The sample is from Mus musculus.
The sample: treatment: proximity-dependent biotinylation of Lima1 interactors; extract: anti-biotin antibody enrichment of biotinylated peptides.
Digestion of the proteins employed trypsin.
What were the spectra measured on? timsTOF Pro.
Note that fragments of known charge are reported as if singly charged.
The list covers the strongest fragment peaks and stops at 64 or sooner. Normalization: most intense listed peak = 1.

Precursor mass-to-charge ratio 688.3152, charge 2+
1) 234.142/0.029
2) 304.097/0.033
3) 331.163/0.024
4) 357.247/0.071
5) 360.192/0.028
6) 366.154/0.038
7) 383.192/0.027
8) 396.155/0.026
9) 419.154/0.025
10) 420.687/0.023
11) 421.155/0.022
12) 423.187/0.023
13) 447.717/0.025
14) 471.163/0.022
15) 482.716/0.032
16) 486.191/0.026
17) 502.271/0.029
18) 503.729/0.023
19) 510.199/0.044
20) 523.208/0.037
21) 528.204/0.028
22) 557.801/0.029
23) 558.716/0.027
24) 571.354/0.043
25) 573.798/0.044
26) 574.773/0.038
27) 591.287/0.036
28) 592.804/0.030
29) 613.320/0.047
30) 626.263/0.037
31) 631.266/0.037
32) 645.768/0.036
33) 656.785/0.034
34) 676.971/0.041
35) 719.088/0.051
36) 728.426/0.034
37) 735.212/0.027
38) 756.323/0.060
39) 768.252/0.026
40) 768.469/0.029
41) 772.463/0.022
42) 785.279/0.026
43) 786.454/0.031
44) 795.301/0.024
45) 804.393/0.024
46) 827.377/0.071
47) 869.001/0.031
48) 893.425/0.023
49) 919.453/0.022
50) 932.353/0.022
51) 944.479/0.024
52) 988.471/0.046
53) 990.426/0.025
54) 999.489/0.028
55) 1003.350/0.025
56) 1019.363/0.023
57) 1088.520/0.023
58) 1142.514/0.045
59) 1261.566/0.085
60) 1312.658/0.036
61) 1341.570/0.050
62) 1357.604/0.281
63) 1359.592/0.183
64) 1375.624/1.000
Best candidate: NNC[Carbamidomethyl]VC[Carbamidomethyl]HFSPLK [0.45]; else none of these [0.55]
Neutral mass: 1374.616 Da
Ion assignments:
1) 234.142/0.029 <unknown>
2) 304.097/0.033 <unknown>
3) 331.163/0.024 <unknown>
4) 357.247/0.071 <y3+>
5) 360.192/0.028 <unknown>
6) 366.154/0.038 <unknown>
7) 383.192/0.027 <unknown>
8) 396.155/0.026 <unknown>
9) 419.154/0.025 <unknown>
10) 420.687/0.023 <unknown>
11) 421.155/0.022 <unknown>
12) 423.187/0.023 <unknown>
13) 447.717/0.025 <unknown>
14) 471.163/0.022 <b4-NH3+>
15) 482.716/0.032 <unknown>
16) 486.191/0.026 <unknown>
17) 502.271/0.029 <unknown>
18) 503.729/0.023 <unknown>
19) 510.199/0.044 <b8++>
20) 523.208/0.037 <unknown>
21) 528.204/0.028 <unknown>
22) 557.801/0.029 <unknown>
23) 558.716/0.027 <b9++>
24) 571.354/0.043 <unknown>
25) 573.798/0.044 <unknown>
26) 574.773/0.038 <unknown>
27) 591.287/0.036 <unknown>
28) 592.804/0.030 <unknown>
29) 613.320/0.047 <unknown>
30) 626.263/0.037 <unknown>
31) 631.266/0.037 <unknown>
32) 645.768/0.036 <unknown>
33) 656.785/0.034 <unknown>
34) 676.971/0.041 <unknown>
35) 719.088/0.051 <unknown>
36) 728.426/0.034 <unknown>
37) 735.212/0.027 <unknown>
38) 756.323/0.060 <unknown>
39) 768.252/0.026 <b6-NH3+>
40) 768.469/0.029 <unknown>
41) 772.463/0.022 <unknown>
42) 785.279/0.026 <b6+>
43) 786.454/0.031 <unknown>
44) 795.301/0.024 <unknown>
45) 804.393/0.024 <unknown>
46) 827.377/0.071 <unknown>
47) 869.001/0.031 <unknown>
48) 893.425/0.023 <unknown>
49) 919.453/0.022 <unknown>
50) 932.353/0.022 <b7+>
51) 944.479/0.024 <unknown>
52) 988.471/0.046 <unknown>
53) 990.426/0.025 <unknown>
54) 999.489/0.028 <unknown>
55) 1003.350/0.025 <unknown>
56) 1019.363/0.023 <b8+>
57) 1088.520/0.023 <unknown>
58) 1142.514/0.045 <unknown>
59) 1261.566/0.085 <y10+>
60) 1312.658/0.036 <unknown>
61) 1341.570/0.050 <unknown>
62) 1357.604/0.281 <unknown>
63) 1359.592/0.183 <unknown>
64) 1375.624/1.000 <parent+>